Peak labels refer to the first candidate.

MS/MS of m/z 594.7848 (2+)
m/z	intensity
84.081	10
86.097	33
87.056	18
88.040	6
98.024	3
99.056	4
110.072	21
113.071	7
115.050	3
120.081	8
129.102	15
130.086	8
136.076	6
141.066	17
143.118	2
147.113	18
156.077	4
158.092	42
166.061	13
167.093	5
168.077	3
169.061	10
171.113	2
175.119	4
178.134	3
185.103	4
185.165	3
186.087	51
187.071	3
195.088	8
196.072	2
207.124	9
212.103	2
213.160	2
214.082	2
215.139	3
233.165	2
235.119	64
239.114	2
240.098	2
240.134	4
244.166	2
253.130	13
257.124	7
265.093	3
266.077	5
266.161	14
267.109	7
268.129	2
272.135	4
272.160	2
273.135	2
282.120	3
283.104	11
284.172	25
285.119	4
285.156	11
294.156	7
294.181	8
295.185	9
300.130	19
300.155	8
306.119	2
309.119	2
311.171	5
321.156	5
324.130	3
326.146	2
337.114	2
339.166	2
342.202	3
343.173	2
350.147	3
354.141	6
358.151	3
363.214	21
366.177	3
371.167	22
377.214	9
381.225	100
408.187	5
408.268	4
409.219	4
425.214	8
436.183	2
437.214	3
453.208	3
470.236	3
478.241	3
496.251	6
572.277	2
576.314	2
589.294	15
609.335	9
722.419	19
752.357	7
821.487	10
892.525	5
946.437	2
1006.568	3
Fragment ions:
175.119 → y1
377.214 → y3
589.294 → y5
752.357 → y6
946.437 → y8
300.155 → b3
437.214 → b4
158.092 → y1-NH3
215.139 → a2
272.160 → a3
409.219 → a4
86.097 → immonium L/I
88.040 → immonium D
110.072 → immonium H
136.076 → immonium Y
Match: LEGHYPDTTR
Confidence: toss-up
Could also be: none

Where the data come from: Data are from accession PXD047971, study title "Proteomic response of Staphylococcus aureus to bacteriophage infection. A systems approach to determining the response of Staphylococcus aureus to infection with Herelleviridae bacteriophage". organism=Staphylococcus aureus. Recorded for this sample: strain: SA191REV (sequence type 239); material: cells; medium: LB. Proteolysis: trypsin. Acquired on Q Exactive HF.